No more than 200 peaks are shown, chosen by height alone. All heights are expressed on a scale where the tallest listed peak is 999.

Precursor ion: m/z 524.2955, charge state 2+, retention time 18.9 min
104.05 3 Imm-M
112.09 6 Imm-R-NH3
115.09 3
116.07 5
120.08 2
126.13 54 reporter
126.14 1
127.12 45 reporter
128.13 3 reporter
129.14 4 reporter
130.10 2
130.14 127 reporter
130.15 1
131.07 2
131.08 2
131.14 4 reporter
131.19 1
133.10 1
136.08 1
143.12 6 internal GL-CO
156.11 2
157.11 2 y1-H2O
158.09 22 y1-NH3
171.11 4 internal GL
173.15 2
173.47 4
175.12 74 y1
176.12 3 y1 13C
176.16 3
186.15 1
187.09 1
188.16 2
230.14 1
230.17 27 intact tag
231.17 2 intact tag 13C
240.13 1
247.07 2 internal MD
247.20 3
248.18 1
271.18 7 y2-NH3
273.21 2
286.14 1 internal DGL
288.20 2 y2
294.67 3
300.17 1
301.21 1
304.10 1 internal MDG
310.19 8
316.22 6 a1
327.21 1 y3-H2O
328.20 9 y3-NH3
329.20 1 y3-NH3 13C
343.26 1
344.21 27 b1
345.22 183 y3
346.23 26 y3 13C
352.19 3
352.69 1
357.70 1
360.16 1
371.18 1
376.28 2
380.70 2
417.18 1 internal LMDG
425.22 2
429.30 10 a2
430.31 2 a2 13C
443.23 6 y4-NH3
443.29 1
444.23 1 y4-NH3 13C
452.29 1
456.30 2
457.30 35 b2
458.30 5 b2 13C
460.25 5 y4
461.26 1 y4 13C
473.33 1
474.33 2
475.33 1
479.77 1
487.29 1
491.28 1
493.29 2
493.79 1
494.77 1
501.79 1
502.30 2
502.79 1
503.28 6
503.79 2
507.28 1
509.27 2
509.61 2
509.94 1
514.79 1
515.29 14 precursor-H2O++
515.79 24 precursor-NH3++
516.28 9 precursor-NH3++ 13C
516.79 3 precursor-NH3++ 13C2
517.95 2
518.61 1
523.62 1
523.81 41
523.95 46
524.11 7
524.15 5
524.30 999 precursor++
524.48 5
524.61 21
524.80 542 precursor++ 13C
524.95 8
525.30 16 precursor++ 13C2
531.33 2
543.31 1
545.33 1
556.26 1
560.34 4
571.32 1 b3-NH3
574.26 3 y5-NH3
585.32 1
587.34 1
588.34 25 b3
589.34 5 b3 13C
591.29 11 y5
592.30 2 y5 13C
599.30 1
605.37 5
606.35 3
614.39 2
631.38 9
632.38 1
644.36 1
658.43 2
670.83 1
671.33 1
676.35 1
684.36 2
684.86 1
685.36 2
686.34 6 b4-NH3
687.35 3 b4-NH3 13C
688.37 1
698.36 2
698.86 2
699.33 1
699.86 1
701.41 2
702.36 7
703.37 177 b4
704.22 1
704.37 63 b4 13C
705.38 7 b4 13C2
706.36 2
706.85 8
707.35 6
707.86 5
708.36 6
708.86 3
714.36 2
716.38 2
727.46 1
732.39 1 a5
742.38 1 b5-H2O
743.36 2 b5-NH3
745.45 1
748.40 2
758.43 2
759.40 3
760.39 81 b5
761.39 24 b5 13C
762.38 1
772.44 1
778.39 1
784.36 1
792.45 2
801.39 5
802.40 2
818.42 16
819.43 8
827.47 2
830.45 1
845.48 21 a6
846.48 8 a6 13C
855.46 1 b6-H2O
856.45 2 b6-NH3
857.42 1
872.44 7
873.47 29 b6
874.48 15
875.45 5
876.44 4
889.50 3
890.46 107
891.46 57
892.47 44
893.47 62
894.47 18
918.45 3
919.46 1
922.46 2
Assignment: [TMT6plex]-NLMDGLR [very strong]
Modified residues: a TMT 6/10/11-plex tag on the N-terminus; Chemical formula: C41[13C]4H79N12[15N]O13S; Calculated monoisotopic mass: 1046.5746 Da; Precursor error: +1.8 ppm; Share of listed intensity explained: 80%; Cleavages seen: 6 of 6; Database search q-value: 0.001; Protein's organism: Chlamydomonas reinhardtii; Neutral mass: 1046.576 Da; Order taken from the database: none

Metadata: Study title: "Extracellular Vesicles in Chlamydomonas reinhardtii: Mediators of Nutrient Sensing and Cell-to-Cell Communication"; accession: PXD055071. This sample is of Chlamydomonas reinhardtii origin. Sample conditions: material: extracellular vesicles from culture medium. Protease for the digest: trypsin. Tandem mass spectra were obtained on Orbitrap Fusion by means of HCD fragmentation.